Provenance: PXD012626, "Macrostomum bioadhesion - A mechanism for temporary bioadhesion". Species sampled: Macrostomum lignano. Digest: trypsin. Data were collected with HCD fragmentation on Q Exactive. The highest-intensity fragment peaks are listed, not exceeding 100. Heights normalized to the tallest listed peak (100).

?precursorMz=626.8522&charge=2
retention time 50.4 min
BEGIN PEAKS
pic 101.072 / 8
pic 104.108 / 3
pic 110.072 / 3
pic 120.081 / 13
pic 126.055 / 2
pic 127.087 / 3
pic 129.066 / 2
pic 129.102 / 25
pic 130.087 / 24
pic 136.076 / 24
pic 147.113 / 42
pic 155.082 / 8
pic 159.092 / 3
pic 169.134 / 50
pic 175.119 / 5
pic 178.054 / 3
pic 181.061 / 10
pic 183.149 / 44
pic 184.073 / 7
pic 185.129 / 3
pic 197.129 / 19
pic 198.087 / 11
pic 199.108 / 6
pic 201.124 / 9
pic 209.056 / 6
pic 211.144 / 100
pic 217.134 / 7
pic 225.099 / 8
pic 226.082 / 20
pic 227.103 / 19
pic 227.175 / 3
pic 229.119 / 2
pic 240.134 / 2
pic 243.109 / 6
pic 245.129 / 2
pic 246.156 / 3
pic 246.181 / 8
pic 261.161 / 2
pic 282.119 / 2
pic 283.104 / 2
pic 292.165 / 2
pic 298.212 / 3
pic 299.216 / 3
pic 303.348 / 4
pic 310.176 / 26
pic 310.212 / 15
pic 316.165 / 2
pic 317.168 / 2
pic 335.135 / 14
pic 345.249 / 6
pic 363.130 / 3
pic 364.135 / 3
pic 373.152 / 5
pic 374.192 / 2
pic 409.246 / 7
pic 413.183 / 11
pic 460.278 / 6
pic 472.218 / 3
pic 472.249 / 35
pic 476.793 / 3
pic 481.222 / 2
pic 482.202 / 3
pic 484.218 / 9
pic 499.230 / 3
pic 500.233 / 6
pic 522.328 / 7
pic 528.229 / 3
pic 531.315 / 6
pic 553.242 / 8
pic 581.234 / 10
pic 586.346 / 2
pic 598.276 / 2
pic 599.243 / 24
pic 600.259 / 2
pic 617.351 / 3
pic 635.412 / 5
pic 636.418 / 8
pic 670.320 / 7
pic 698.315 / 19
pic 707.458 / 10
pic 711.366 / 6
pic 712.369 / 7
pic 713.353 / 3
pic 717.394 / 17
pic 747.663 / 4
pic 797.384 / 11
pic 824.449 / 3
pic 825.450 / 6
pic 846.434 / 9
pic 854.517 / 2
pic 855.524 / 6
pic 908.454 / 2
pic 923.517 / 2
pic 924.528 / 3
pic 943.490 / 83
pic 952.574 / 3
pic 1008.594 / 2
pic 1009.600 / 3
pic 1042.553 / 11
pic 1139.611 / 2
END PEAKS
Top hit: LPVPEWADVVK
Posterior probability: 99%
Chemical formula: C60H93N13O16; Backbone bonds with an ion: 10 of 10
Peak annotations: y1-18 129.102, y1-17 130.087, y1 147.113, imm(W) 159.092, PV-28 internal 169.134, a2 183.149, PV internal 197.129, PE-28 internal 199.108, b2 211.144, PE internal 227.103, y2 246.181, b3 310.212, y3 345.249, WAD internal 373.152, PEW internal 413.183, y4 460.278, WADV internal 472.218, y8^2 472.249, PEWA internal 484.218, y5 531.315, PEWAD internal 599.243, PEWADV internal 698.315, y6 717.394, y7 846.434, b8 908.454, y8 943.490, y9 1042.553, y10 1139.611